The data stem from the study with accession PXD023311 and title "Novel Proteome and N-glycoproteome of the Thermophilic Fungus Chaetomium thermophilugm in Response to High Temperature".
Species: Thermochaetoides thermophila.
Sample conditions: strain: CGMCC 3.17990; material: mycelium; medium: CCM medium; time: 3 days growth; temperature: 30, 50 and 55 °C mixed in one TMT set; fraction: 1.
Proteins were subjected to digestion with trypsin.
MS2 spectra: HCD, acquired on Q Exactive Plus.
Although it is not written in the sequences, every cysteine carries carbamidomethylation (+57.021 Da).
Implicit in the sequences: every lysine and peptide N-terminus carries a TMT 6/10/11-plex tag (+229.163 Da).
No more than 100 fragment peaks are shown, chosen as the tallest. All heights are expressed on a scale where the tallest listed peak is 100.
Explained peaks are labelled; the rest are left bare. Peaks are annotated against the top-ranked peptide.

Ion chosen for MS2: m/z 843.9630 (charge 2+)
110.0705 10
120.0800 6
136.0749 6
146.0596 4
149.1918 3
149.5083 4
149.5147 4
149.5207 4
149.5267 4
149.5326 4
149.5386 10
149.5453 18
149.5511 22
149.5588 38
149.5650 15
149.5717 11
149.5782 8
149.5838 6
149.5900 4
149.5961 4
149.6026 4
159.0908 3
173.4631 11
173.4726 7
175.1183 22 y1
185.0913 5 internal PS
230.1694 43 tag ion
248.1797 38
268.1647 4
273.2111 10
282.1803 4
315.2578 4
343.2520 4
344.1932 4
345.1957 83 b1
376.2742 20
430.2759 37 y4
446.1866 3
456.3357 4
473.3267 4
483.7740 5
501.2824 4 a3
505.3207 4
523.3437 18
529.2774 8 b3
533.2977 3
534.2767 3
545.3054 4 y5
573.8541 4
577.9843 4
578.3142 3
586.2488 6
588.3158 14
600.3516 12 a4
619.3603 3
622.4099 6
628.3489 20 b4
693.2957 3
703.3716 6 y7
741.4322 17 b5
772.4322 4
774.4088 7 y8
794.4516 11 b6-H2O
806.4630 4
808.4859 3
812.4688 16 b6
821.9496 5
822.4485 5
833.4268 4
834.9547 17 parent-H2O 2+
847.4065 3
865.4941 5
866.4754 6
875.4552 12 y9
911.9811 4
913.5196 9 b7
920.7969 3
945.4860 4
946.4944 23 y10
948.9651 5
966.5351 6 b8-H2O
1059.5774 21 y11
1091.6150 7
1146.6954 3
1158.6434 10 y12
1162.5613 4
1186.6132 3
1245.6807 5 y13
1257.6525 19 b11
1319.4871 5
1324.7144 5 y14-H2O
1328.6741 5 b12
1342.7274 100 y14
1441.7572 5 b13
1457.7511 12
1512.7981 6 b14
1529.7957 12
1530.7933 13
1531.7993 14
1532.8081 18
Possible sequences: {"DPSVLATAGTDALAR": "confident, 99%"}
Formula: C69[13C]4H124N19[15N]O25
Backbone bonds with an ion: 13 of 14
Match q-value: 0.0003
Protein: WD40 repeat-containing protein (CTHT_0004520, G0RXW4)
Position in protein: 332-346
Protein's organism: Chaetomium thermophilum
Residues whose order the peaks leave open: G9-T10